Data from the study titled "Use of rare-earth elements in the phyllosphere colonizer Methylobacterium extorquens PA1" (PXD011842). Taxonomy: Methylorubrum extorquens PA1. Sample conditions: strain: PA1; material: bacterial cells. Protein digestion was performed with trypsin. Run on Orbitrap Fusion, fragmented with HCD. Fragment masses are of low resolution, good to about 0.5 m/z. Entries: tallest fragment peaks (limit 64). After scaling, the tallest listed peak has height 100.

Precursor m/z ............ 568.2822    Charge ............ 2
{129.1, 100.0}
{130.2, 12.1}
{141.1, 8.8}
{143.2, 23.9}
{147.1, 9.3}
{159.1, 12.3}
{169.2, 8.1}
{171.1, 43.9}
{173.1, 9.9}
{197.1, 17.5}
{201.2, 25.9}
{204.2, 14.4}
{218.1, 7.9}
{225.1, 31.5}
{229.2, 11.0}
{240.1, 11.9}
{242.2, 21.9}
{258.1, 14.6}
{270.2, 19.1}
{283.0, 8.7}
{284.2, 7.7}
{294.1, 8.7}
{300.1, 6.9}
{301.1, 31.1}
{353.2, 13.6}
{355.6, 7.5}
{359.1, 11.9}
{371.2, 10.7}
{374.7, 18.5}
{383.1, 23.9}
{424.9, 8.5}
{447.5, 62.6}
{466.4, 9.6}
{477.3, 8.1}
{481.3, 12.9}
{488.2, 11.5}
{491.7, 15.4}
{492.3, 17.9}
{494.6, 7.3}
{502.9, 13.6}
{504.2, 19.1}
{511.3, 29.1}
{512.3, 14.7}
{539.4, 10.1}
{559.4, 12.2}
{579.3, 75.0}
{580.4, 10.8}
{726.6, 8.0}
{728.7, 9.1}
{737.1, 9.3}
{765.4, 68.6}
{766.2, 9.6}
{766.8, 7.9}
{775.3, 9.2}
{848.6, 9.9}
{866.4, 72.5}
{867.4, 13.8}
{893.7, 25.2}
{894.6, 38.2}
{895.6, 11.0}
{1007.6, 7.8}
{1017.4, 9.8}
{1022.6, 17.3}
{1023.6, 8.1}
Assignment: LGVTWSC[+57.0215]NAK [high, 99%]
Chemical formula: C49H78N14O15S
Monoisotopic mass: 1134.5492 Da
Precursor mass error: +0.6 ppm
Explained intensity: 49%
Species: Methylorubrum extorquens
Order not shown by the fragments: C7-N8
Marked peaks: 129.1 = y1-H2O, 143.2 = a2, 147.1 = y1, 159.1 = Imm-W, 171.1 = b2, 201.2 = y2-NH3, 218.1 = y2, 242.2 = a3, 270.2 = b3, 353.2 = b4-H2O, 371.2 = b4, 492.3 = y4, 539.4 = b5-H2O, 559.4 = p-H2O^2, 579.3 = y5, 580.4 = y5 M+1, 765.4 = y6, 766.2 = y6 M+1, 866.4 = y7, 867.4 = y7 M+1, 1022.6 = y9, 1023.6 = y9 M+1